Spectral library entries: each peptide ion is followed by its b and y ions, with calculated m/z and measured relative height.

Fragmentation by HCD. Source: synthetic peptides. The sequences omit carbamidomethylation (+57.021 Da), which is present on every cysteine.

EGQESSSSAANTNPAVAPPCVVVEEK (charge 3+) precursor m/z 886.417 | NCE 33
- 147.113	7 [y1]
- 187.071	3 [b2]
- 276.155	7 [y2]
- 315.130	13 [b3]
- 444.173	7 [b4]
- 480.247	4 [y8²⁺]
- 504.266	6 [y4]
- 528.773	32 [y9²⁺]
- 531.205	3 [b5]
- 603.335	6 [y5]
- 618.237	3 [b6]
- 705.269	3 [b7]
- 862.434	6 [y7]
- 862.438	6 [y16²⁺]
- 863.338	4 [b9]
- 934.375	6 [b10]
- 959.487	21 [y8]
- 1048.418	3 [b11]
- 1056.539	100 [y9]
- 1127.577	30 [y10]
- 1226.645	15 [y11]
- 1263.508	12 [b13]
- 1297.682	3 [y12]
- 1394.735	14 [y13]

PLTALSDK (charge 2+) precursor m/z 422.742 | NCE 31
- 147.113	93 [y1]
- 211.144	44 [b2]
- 262.140	15 [y2]
- 312.192	9 [b3]
- 349.172	32 [y3]
- 374.216	5 [y7²⁺]
- 462.256	19 [y4]
- 496.313	5 [b5]
- 533.293	21 [y5]
- 634.341	100 [y6]
- 698.372	4 [b7]
- 747.425	47 [y7]

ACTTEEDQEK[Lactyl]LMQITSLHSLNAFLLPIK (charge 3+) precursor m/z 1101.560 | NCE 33
- 147.113	28 [y1]
- 260.197	11 [y2]
- 357.250	100 [y3]
- 470.334	20 [y4]
- 583.418	5 [y5]
- 730.486	7 [y6]
- 777.456	5 [y14²⁺]
- 915.566	8 [y8]
- 1028.650	10 [y9]
- 1115.682	18 [y10]
- 1120.148	7 [y19²⁺]
- 1252.741	29 [y11]
- 1553.905	14 [y14]
- 1666.989	7 [y15]
- 1795.048	7 [y16]

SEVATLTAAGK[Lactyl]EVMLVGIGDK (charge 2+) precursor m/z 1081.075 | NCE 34
- 147.113	15 [y1]
- 217.082	66 [b2]
- 316.150	38 [b3]
- 319.161	49 [y3]
- 387.187	29 [b4]
- 432.245	15 [y4]
- 488.235	16 [b5]
- 489.267	100 [y5]
- 588.335	46 [y6]
- 701.419	30 [y7]
- 832.460	27 [y8]
- 931.528	19 [y9]
- 1060.571	12 [y10]
- 1260.687	12 [y11]
- 1317.708	34 [y12]
- 1388.745	24 [y13]
- 1459.782	20 [y14]
- 1560.830	19 [y15]

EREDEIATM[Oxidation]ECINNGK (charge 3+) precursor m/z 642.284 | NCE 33
- 147.113	13 [y1]
- 204.134	18 [y2]
- 265.614	1 [b4²⁺]
- 286.151	3 [b2]
- 318.177	18 [y3]
- 330.135	3 [b5²⁺]
- 386.677	3 [b6²⁺]
- 415.194	17 [b3]
- 422.196	2 [b7²⁺]
- 432.220	39 [y4]
- 472.720	4 [b8²⁺]
- 530.221	22 [b4]
- 545.304	27 [y5]
- 610.759	2 [b10²⁺]
- 659.263	100 [b5]
- 755.829	1 [y13²⁺]
- 772.347	67 [b6]
- 843.384	64 [b7]
- 944.432	15 [b8]
- 1091.467	2 [b9]
- 1220.510	5 [b10]

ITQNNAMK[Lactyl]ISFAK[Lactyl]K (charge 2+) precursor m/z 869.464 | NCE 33
- 147.113	30 [y1]
- 215.139	13 [b2]
- 347.229	67 [y2]
- 418.266	41 [y3]
- 565.334	37 [y4]
- 652.366	100 [y5]
- 765.451	76 [y6]
- 965.567	55 [y7]
- 1096.607	61 [y8]
- 1167.644	33 [y9]
- 1281.687	42 [y10]
- 1395.730	32 [y11]

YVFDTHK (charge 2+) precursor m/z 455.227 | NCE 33
- 147.113	9 [y1]
- 263.139	16 [b2]
- 284.172	39 [y2]
- 324.161	3 [y5²⁺]
- 373.695	3 [y6²⁺]
- 385.219	45 [y3]
- 500.246	18 [y4]
- 647.315	100 [y5]
- 746.383	24 [y6]